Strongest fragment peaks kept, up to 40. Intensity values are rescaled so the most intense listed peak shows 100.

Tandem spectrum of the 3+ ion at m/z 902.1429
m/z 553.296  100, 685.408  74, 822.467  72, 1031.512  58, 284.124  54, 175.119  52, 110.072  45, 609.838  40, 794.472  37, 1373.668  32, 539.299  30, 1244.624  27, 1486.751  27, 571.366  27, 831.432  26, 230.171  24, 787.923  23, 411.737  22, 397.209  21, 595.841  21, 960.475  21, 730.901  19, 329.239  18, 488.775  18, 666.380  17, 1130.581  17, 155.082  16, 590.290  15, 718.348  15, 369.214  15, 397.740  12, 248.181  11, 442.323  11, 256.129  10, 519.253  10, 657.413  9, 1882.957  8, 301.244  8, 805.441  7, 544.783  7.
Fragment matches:
ion	m/z
y1+ +R	175.119
y5+	519.253
y6+ +A	590.290
y7+ +Q	718.348
y8+ +L	831.432
y9+ +E	960.475
y10+ +A	1031.512
y11+ +V	1130.581
y12+ +N	1244.624
y13+ +E	1373.668
y14+ +L	1486.751
y18+	1882.957
b1+ +[+229.1629]-V	329.239
b2+ +L	442.323
b3+ +E	571.366
b4+ +N	685.408
b5+ +H	822.467
b5++	411.737
b7++ +PG	488.775
b8++ +E	553.296
b9++ +I	609.838
b10++ +L	666.380
b11++ +E	730.901
b12++ +N	787.923
b5-NH3+	805.441
b8-NH3++	544.783
a1+	301.244
a4+	657.413
a5+	794.472
int(PG)	155.082
int(PGE)	284.124
int(PGEI)	397.209
immonium H	110.072
tag ion	230.171
Candidate peptides: {"[+229.1629]-VLENHPGEILENVAELQASAADR": 0.99}
Elemental formula: C113[13C]4H191N32[15N]O40 | Calculated monoisotopic mass: 2703.4031 Da | Share of listed intensity explained: 91% | Bond coverage: 18 of 22 | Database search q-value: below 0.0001 | Organism: Synechococcus elongatus | Observed mass: 2703.407 Da | Residues whose order the peaks leave open: P6-G7, S19-D22

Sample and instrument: The sample was taken from Synechococcus elongatus PCC 7942 = FACHB-805. Sample conditions: strain: PCC 7942; method: TMT labelling, nanoLC-MS/MS Q Exactive HF-X, HCD DDA; mixed conditions: uninduced, 2 h induced, 4 h induced degron system (3 replicates each). The enzyme used for digestion was trypsin.